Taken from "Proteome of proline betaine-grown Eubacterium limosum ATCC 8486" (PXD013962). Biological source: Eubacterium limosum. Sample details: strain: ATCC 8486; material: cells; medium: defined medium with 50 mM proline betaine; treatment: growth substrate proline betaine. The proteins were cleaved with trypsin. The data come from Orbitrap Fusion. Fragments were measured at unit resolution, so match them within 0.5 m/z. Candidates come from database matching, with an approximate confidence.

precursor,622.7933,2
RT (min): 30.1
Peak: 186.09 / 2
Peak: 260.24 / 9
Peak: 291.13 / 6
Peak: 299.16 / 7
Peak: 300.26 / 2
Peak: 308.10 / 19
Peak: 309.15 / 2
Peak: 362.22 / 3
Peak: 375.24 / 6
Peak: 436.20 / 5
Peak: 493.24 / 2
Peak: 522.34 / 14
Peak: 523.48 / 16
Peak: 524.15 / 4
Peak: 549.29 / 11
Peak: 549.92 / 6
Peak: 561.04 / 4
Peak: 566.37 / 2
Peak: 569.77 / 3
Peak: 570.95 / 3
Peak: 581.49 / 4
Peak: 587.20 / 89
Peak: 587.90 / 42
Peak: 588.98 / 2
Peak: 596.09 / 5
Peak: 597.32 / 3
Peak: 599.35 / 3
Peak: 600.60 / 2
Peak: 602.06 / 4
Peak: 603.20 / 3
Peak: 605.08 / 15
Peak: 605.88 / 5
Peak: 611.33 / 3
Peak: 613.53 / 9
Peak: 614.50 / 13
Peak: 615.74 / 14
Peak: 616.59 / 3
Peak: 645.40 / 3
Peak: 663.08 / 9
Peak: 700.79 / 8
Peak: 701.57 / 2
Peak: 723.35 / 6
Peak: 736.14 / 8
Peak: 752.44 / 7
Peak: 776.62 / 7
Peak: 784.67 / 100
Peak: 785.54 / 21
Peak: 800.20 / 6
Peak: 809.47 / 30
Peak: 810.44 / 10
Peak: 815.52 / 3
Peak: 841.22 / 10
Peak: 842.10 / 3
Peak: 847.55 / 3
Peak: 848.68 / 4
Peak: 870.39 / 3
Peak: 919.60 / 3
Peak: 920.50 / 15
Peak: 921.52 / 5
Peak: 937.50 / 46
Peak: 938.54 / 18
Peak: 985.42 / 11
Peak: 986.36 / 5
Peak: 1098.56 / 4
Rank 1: FC(cam)QGMVFDLK (confidence 99%)
PTMs: carbamidomethylation on C2
Calculated monoisotopic mass: 1243.5730 Da
Precursor mass error: -0.7 ppm
Cleavages seen: 8 of 9
Neutral mass: 1243.572 Da
Residues whose order the peaks leave open: M5-V6
Fragment annotation: [(260.24, "y(2)+"), (308.10, "b(2)+"), (375.24, "y(3)+"), (436.20, "b(3)+"), (493.24, "b(4)+"), (522.34, "y(4)+"), (549.29, "y(9)++"), (723.35, "b(6)+"), (752.44, "y(6)+"), (809.47, "y(7)+"), (810.44, "y(7)+ M+1"), (870.39, "b(7)+"), (919.60, "y(8)-H2O+"), (920.50, "y(8)-NH3+"), (921.52, "y(8)-NH3+ M+1"), (937.50, "y(8)+"), (938.54, "y(8)+ M+1"), (985.42, "b(8)+"), (986.36, "b(8)+ M+1"), (1098.56, "b(9)+")]